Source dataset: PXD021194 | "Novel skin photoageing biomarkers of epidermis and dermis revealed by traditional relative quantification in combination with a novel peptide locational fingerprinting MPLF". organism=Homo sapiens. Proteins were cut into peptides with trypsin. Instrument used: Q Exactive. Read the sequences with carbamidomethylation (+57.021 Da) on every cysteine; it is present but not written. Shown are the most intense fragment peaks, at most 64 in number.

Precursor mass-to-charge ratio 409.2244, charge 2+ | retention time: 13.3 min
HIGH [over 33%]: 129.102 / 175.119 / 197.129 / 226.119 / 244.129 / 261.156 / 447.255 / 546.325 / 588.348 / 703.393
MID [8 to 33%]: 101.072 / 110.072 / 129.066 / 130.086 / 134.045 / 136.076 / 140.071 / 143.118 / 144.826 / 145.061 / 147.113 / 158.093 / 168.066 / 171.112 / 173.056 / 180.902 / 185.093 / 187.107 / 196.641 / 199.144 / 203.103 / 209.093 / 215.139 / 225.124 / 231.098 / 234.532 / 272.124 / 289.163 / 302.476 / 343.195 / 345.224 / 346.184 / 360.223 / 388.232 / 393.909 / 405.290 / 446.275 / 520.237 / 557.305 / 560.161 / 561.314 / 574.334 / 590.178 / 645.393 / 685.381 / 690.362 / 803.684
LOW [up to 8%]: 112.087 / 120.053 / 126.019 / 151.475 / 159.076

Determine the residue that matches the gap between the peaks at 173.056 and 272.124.
The separation is 99.068, consistent with valine (V) at residue mass 99.068.

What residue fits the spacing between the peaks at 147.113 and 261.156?
Here the gap is 114.043, a match for asparagine (N) with its residue mass of 114.043.

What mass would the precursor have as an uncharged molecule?
It is 816.434 Da, since (m/z − 1.00728) × 2 gives that value.

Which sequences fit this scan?
DGVVSVNK
P(correct): 99%

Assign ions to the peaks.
{"546.33": "y5", "129.10": "y1-H2O", "447.26": "y4", "261.16": "y2", "244.13": "a3", "173.06": "b2", "272.12": "b3", "360.22": "y3", "130.09": "y1-NH3", "147.11": "y1", "685.38": "y7-NH3", "343.20": "y3-NH3", "145.06": "a2", "645.39": "y6"}

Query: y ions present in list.
y1, y2, y3, y4, y5 and y6.

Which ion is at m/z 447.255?
The ion observed at m/z 447.255 is y4. It represents the last 4 residues (SVNK), charge 1+.

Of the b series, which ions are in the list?
b2 and b3.